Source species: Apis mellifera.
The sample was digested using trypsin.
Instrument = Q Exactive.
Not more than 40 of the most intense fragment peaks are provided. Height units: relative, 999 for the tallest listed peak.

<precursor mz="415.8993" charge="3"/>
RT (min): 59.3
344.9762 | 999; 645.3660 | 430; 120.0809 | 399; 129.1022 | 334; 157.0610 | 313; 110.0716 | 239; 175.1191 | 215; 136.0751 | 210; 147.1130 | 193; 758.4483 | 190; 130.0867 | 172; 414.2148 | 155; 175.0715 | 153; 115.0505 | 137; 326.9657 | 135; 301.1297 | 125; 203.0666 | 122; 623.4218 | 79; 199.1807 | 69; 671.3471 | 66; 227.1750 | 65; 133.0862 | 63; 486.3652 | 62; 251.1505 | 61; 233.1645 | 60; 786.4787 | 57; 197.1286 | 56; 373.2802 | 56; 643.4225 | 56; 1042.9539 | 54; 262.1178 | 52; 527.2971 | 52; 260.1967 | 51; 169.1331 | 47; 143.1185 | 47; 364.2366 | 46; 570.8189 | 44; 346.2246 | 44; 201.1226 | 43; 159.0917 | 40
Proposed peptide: SDSGLYHLLLK
Reliability: 99%
Modified residues: none | Elemental formula: C57H92N14O17 | Precursor mass error: -0.3 ppm | Matched intensity: 35% | Cleavages seen: 7 of 10
Explained peaks:
344.9762 | 999 "?"; 645.3660 | 430 "?"; 120.0809 | 399 "?"; 129.1022 | 334 "y1-H2O"; 157.0610 | 313 "?"; 110.0716 | 239 "imm H"; 175.1191 | 215 "?"; 136.0751 | 210 "imm Y"; 147.1130 | 193 "y1"; 758.4483 | 190 "?"; 130.0867 | 172 "y1-NH3"; 414.2148 | 155 "LYH internal"; 175.0715 | 153 "a2"; 115.0505 | 137 "?"; 326.9657 | 135 "?"; 301.1297 | 125 "?"; 203.0666 | 122 "b2"; 623.4218 | 79 "y5"; 199.1807 | 69 "?"; 671.3471 | 66 "?"; 227.1750 | 65 "?"; 133.0862 | 63 "?"; 486.3652 | 62 "y4"; 251.1505 | 61 "?"; 233.1645 | 60 "?"; 786.4787 | 57 "y6"; 197.1286 | 56 "?"; 373.2802 | 56 "y3"; 643.4225 | 56 "?"; 1042.9539 | 54 "?"; 262.1178 | 52 "?"; 527.2971 | 52 "LYHL internal"; 260.1967 | 51 "y2"; 169.1331 | 47 "?"; 143.1185 | 47 "?"; 364.2366 | 46 "HLL internal"; 570.8189 | 44 "y10-H2O(2+)"; 346.2246 | 44 "?"; 201.1226 | 43 "?"; 159.0917 | 40 "?"